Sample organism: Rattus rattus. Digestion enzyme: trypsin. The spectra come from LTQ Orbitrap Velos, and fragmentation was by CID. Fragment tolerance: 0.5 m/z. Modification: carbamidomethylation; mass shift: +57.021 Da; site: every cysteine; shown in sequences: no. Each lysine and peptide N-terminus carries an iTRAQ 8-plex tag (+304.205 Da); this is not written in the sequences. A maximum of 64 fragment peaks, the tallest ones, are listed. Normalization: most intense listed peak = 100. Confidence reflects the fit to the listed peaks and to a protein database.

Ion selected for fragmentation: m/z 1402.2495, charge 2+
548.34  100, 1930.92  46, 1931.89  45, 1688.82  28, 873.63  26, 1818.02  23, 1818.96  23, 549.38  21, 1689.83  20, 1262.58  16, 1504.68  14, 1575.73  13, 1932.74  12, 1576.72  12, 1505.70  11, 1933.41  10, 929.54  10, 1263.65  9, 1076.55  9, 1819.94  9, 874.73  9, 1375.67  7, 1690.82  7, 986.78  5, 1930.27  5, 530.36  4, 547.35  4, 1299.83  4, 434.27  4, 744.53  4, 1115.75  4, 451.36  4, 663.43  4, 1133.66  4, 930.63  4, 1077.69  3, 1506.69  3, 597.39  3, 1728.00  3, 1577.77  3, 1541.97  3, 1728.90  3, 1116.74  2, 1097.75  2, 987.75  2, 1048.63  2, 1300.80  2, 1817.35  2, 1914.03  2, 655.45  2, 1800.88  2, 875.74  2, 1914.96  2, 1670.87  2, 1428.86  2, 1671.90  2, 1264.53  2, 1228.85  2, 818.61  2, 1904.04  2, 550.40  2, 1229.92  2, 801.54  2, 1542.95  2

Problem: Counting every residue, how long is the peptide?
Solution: 19 residues in total.

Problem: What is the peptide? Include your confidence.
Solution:
- EYFGQFGEIEAIELPIDPK | 99%

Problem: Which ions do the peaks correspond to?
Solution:
- 451.36: y1
- 548.34: y2
- 663.43: y3
- 873.63: y5
- 986.78: y6
- 1115.75: y7
- 1299.83: y9
- 1541.97: y11
- 1728.00: y13
- 597.39: b2
- 744.53: b3
- 929.54: b5
- 1076.55: b6
- 1133.66: b7
- 1262.58: b8
- 1375.67: b9
- 1504.68: b10
- 1575.73: b11
- 1688.82: b12
- 1818.02: b13
- 1930.92: b14
- 530.36: y2-H2O
- 1097.75: y7-H2O
- 1800.88: b13-NH3
- 1914.03: b14-NH3
- 1048.63: a6
- 549.38: y2 13C
- 874.73: y5 13C
- 930.63: b5 13C
- 987.75: y6 13C
- 1077.69: b6 13C
- 1116.74: y7 13C
- 1263.65: b8 13C
- 1300.80: y9 13C
- 1505.70: b10 13C
- 1542.95: y11 13C
- 1576.72: b11 13C
- 1689.83: b12 13C
- 1728.90: y13 13C
- 1818.96: b13 13C
- 1914.96: b14-NH3 13C
- 1931.89: b14 13C

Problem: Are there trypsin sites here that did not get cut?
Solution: No missed sites.